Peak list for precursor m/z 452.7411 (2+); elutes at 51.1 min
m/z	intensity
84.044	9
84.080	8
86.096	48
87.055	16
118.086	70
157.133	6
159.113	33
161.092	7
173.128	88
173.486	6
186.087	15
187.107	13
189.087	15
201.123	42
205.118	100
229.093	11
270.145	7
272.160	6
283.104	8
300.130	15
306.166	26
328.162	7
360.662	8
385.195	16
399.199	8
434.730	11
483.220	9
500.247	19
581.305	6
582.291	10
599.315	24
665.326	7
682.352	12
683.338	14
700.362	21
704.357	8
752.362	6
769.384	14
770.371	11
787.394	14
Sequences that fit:
* SLANNVTSV [secure]
Formula: C37H65N11O15
Mass error: +1.6 ppm
Matched intensity: 84%
Bond coverage: 6 of 8
From protein: Discoidin, CUB and LCCL domain-containing protein 2 (DCBLD2, Q96PD2)
Position in protein: 268-276
Neutral mass: 903.468 Da
Stretches of unproven order: S1-L2
Fragment assignments:
84.044	9	?
84.080	8	?
86.096	48	imm L/I
87.055	16	imm N
118.086	70	y1
157.133	6	?
159.113	33	?
161.092	7	internal TS-CO
173.128	88	a2
173.486	6	?
186.087	15	internal AN
187.107	13	y2-H2O
189.087	15	internal TS
201.123	42	b2
205.118	100	y2
229.093	11	internal NN
270.145	7	?
272.160	6	b3
283.104	8	?
300.130	15	internal ANN
306.166	26	y3
328.162	7	internal NNV
360.662	8	?
385.195	16	?
399.199	8	internal ANNV
434.730	11	?
483.220	9	b5-NH3
500.247	19	b5
581.305	6	b6-H2O
582.291	10	b6-NH3
599.315	24	b6
665.326	7	?
682.352	12	b7-H2O
683.338	14	b7-NH3
700.362	21	b7
704.357	8	y7
752.362	6	?
769.384	14	b8-H2O
770.371	11	b8-NH3
787.394	14	b8

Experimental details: organism=Homo sapiens. Recorded for this sample: run type: fraction series; strain: SK-N-MC expressing HLA-A*02:01; material: cells; health: Ewing sarcoma; treatment: interferon gamma; dose: 100 IU/mL; time: 24 h; extract: HLA class I peptides (bb7.2 immunoprecipitation); fraction: 3. Take into account that no protease digestion was applied to these peptides. Data were collected with HCD fragmentation on Orbitrap Fusion.